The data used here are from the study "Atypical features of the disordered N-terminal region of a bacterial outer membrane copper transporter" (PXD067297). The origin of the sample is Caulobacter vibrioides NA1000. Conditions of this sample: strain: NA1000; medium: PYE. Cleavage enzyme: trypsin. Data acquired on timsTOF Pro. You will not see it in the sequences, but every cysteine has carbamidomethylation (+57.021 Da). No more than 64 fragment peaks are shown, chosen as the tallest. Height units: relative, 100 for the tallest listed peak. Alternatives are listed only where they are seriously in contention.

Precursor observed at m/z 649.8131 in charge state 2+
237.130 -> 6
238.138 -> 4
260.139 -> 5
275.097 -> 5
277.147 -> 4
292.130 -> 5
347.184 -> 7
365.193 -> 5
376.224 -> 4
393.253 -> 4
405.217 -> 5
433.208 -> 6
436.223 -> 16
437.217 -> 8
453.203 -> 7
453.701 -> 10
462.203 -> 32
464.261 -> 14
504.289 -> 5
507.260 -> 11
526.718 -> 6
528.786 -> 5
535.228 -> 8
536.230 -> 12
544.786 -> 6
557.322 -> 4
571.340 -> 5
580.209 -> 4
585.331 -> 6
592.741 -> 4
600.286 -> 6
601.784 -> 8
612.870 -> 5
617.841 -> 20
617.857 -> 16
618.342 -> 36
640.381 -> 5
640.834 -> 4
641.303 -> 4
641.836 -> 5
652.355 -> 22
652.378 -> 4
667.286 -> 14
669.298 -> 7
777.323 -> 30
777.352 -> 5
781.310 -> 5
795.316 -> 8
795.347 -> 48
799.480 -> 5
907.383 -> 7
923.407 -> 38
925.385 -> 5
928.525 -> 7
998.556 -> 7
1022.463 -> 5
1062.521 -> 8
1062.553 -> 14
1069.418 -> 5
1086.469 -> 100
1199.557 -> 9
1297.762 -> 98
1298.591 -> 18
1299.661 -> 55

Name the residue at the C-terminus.
K (lysine).

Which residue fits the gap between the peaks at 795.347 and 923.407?
Gap of 128.060 observed, consistent with residue mass 128.059 for glutamine (Q).

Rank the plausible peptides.
VLYQQCAGTMK (near certain, 99%)

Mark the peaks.
y4+ = 436.22 | y5+ +A = 507.26 | y6+ +C = 667.29 | y7+ +Q = 795.35 | y8+ +Q = 923.41 | y8++ = 462.20 | y9+ +Y = 1086.47 | y10+ +L = 1199.56 | y10++ = 600.29 | b3+ +VLY = 376.22 | y8-H2O++ = 453.20 | y8-NH3++ = 453.70 | y9-NH3++ = 535.23 | parent-NH3++ = 641.30 | internal LYQ = 405.22

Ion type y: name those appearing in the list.
y4, y5, y6, y7, y8, y9 and y10.

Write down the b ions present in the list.
b3.